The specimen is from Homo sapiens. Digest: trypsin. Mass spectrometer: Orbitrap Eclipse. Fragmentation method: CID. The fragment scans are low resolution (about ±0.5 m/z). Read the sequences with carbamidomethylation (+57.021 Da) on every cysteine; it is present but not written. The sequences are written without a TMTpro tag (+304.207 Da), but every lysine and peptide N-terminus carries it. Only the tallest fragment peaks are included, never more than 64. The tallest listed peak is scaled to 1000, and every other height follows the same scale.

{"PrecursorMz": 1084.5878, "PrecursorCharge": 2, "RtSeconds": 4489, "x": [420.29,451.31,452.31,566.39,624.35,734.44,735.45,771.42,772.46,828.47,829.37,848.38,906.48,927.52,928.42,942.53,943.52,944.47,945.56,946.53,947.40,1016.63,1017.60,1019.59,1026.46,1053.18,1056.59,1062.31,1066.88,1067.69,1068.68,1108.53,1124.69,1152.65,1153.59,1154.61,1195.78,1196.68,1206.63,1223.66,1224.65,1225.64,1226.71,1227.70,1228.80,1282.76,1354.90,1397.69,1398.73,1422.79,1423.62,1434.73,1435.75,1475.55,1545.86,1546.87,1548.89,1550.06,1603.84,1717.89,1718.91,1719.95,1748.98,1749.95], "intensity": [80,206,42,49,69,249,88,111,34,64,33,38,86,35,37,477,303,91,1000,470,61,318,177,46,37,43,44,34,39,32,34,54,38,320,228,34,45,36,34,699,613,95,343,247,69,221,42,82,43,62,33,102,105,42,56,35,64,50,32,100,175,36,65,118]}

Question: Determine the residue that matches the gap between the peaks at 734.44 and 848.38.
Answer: The peaks are 113.94 apart, matching asparagine (N) with residue mass 114.04.

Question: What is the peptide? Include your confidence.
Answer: DGFFGNPLAPNPADK
Reliability: secure, 99%

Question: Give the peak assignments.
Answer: 945.56 (y6+) | 1223.66 (b9+) | 1224.65 (b9+ isotope) | 942.53 (b6+) | 946.53 (y6+ isotope) | 1226.71 (y9+) | 1152.65 (b8+) | 1016.63 (y7+) | 943.52 (b6+ isotope) | 734.44 (y4+) | 1227.70 (y9+ isotope) | 1153.59 (b8+ isotope) | 451.31 (y1+) | 1017.60 (y7+ isotope) | 771.42 (b4+) | 1435.75 (b11+ isotope) | 1434.73 (b11+) | 1717.89 (b14+) | 735.45 (y4+ isotope) | 1397.69 (y11+) | 420.29 (b1+) | 624.35 (b3+) | 1748.98 (y14+) | 828.47 (b5+) | 566.39 (y2+) | 1398.73 (y11+ isotope) | 452.31 (y1+ isotope) | 848.38 (y5+) | 1124.69 (a8+) | 927.52 (y6-H2O+) | 1206.63 (b9-NH3+) | 772.46 (b4+ isotope) | 829.37 (b5+ isotope)

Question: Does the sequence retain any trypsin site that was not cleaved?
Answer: Zero.

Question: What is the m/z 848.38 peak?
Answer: The peak at m/z 848.38 belongs to y5+, i.e. the last 5 residues (NPADK), charge 1+.

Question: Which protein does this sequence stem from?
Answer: Laminin subunit gamma-1 (LAMC1, P11047), residues 866 to 880.